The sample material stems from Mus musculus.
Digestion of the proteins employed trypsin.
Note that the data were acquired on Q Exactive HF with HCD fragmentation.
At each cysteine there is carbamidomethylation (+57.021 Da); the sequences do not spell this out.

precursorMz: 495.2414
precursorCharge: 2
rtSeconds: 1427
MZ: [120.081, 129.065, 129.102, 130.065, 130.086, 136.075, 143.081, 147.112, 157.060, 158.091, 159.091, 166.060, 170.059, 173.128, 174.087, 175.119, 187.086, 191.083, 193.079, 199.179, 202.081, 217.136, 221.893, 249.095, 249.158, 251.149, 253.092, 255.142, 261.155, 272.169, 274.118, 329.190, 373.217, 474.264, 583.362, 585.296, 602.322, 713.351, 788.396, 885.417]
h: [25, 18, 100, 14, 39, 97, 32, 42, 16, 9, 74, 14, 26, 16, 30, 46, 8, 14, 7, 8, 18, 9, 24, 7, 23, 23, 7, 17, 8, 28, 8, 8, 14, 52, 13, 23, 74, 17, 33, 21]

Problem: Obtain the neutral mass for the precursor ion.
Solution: 988.468 Da = 2 × (m/z − 1.00728).

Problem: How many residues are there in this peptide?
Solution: A total of 8 residues.

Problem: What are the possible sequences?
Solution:
- NSWQTTPR 99%

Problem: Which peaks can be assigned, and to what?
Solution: 158.09 -> y1-17, 159.09 -> Imm-W, 174.09 -> a2, 175.12 -> y1, 202.08 -> b2, 255.14 -> y2-17, 272.17 -> y2, 373.22 -> y3, 474.26 -> y4, 585.30 -> y5-17, 602.32 -> y5, 788.40 -> y6